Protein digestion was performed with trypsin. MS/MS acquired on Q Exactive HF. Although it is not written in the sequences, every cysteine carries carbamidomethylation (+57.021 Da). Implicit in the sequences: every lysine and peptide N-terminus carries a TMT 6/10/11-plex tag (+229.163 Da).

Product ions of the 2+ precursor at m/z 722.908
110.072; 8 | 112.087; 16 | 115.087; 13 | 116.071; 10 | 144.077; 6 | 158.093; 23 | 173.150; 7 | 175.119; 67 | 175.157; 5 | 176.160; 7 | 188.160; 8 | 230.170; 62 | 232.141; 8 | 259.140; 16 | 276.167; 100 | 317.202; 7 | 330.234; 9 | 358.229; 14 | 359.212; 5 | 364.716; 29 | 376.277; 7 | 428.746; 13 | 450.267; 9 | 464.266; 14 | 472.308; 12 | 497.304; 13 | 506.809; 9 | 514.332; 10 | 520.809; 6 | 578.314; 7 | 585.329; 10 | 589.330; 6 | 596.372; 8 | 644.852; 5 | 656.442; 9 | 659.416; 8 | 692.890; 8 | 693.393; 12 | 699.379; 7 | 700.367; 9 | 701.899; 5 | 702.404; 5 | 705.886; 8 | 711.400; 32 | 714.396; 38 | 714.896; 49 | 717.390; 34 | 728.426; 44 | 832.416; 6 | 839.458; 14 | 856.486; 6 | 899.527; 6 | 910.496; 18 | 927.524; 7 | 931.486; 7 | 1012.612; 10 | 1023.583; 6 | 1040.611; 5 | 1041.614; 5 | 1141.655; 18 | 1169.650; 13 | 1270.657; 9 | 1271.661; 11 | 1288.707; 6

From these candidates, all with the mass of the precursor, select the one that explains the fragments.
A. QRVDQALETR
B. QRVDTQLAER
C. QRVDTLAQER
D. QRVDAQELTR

Answer: A
In terms of matched b and y ions, the counts are 17 for A, 8 for B, 8 for C and 12 for D.

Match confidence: 99%
Matched peaks: Imm-R-NH3 at 112.09; y1-NH3 at 158.09; y1 at 175.12; whole tag at 230.17; y2-NH3 at 259.14; y2 at 276.17; a1 at 330.23; b1 at 358.23; b5^2+ at 428.75; b6^2+ at 464.27; b2-NH3 at 497.30; b2 at 514.33; b7^2+ at 520.81; b8^2+ at 585.33; y5 at 589.33; b3-NH3 at 596.37; y6-H2O at 699.38; y6-NH3 at 700.37; b4-NH3 at 711.40; parent-NH3^2+ at 714.40; parent-NH3^2+ isotope at 714.90; y6 at 717.39; b4 at 728.43; y7 at 832.42; b5-NH3 at 839.46; b5 at 856.49; a6 at 899.53; b6-NH3 at 910.50; b6 at 927.52; y8 at 931.49; a7 at 1012.61; b7-NH3 at 1023.58; b7 at 1040.61; b7 isotope at 1041.61; a8 at 1141.66; b8 at 1169.65